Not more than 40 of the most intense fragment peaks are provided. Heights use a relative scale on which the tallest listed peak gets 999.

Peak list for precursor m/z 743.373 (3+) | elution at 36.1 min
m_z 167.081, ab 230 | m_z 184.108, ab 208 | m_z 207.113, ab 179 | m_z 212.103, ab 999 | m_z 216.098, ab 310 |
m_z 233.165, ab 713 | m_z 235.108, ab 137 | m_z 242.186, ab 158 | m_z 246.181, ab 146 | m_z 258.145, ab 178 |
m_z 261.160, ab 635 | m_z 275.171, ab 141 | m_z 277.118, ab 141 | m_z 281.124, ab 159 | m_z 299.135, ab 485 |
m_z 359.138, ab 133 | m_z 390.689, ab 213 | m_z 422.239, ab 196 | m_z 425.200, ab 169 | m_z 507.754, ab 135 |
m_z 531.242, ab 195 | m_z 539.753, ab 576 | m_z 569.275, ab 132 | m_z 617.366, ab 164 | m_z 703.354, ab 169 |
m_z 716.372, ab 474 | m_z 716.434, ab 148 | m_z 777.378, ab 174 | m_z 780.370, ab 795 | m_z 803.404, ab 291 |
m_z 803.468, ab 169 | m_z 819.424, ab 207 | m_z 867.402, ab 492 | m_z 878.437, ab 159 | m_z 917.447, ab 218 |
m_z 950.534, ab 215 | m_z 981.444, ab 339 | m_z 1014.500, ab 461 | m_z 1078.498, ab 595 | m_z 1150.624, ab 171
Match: IFLKDVSFEAPNSPNM(ox)FQK
Confidence in the match: secure
Close rivals: n/a
Molecular formula: C102H154N24O30S | Share of listed intensity explained: 88% | Cleavages seen: 12 of 18 | Source protein: Protein-export protein SecB (secB, B6EN68) | Taxon: Aliivibrio salmonicida | Neutral mass: 2227.097 Da | Residues the ladder does not order: I1-F2, L3-D5, E9-A10, P14-N15, Q18-K19
Explained peaks:
184.108 int. PN-CO
207.113 int. SF-CO
212.103 int. PN
233.165 a2
235.108 int. SF
242.186 int. LK
258.145 y2-NH3
261.160 b2
275.171 y2
277.118 int. FE
281.124 int. PNS-H2O
299.135 int. PNS
359.138 int. PNM(ox)
390.689 y6(2+)
422.239 y3
425.200 y7-H2O(2+)
507.754 y9-CH4SO(2+)
531.242 y9-NH3(2+)
539.753 y9(2+)
569.275 y4
617.366 b5
716.372 y6-CH4SO
716.434 b6
780.370 y6
803.404 y7-CH4SO
803.468 b7
867.402 y7
917.447 y8-CH4SO
950.534 b8
981.444 y8
1014.500 y9-CH4SO
1078.498 y9
1150.624 b10

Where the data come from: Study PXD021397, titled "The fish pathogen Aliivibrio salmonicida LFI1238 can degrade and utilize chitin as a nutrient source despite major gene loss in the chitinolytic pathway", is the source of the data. Organism: Aliivibrio salmonicida LFI1238. Cultures in minimal medium with 1% beta-chitin harvested at mid-exponential phase; supernatant, pellet and chitin-bound fractions; BugBuster lysis, TCA precipitation, short SDS-gel cleanup, in-gel trypsin digestion, C18 ZipTip; label-free LC-MS/MS on Q Exactive. The enzyme used for digestion was trypsin. Spectra were acquired by HCD fragmentation; the instrument was Q Exactive.